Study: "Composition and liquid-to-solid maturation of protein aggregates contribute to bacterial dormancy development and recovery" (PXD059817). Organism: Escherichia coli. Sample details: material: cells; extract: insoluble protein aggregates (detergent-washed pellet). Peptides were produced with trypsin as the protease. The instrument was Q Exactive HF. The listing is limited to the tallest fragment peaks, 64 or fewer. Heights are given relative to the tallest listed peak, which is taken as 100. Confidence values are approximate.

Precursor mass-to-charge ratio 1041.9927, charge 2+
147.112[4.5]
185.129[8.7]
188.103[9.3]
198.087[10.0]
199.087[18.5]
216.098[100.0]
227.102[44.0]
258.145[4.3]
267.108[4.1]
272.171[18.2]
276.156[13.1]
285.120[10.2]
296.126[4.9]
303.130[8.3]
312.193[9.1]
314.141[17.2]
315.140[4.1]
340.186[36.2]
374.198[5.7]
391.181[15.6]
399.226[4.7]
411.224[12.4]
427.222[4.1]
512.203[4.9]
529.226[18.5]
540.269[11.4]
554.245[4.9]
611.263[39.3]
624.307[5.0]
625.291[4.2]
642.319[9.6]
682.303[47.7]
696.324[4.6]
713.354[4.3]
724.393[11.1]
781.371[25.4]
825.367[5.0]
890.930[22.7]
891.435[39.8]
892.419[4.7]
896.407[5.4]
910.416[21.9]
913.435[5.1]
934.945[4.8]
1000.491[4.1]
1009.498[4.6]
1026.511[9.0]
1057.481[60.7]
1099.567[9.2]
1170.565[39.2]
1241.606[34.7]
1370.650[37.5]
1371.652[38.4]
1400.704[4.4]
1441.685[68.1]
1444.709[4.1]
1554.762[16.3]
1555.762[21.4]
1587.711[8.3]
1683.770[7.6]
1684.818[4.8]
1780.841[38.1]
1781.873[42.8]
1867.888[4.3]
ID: NTSPEIAEAIFEVAGYDEK
ID confidence: 99%
PTMs: none | Molecular formula: C92H139N21O34 | Calculated monoisotopic mass: 2081.9793 Da | From protein: Uncharacterized protein YccJ (yccJ, P0AB16) | Species: Escherichia coli | Precursor neutral mass: 2081.971 Da
Fragment assignments: y1 147.112, internal IA 185.129, a2 188.103, b2-H2O 198.087, b2 216.098, internal PE 227.102, y2-H2O 258.145, y2 276.156, b3-H2O 285.120, b3 303.130, internal PEI 340.186, y3 391.181, internal PEIA 411.224, internal SPEI 427.222, b5-NH3 512.203, b5 529.226, internal PEIAE 540.269, y4 554.245, y5 611.263, b6-H2O 624.307, b6-NH3 625.291, b6 642.319, y6 682.303, b7-NH3 696.324, b7 713.354, y7 781.371, b8-NH3 825.367, y16^2 890.930, y16^2+i 891.435, b9-NH3 896.407, y8 910.416, b9 913.435, b10-NH3 1009.498, b10 1026.511, y9 1057.481, y10 1170.565, y11 1241.606, y12 1370.650, y12+i 1371.652, y13 1441.685, y14 1554.762, y14+i 1555.762, y16 1780.841, y17 1867.888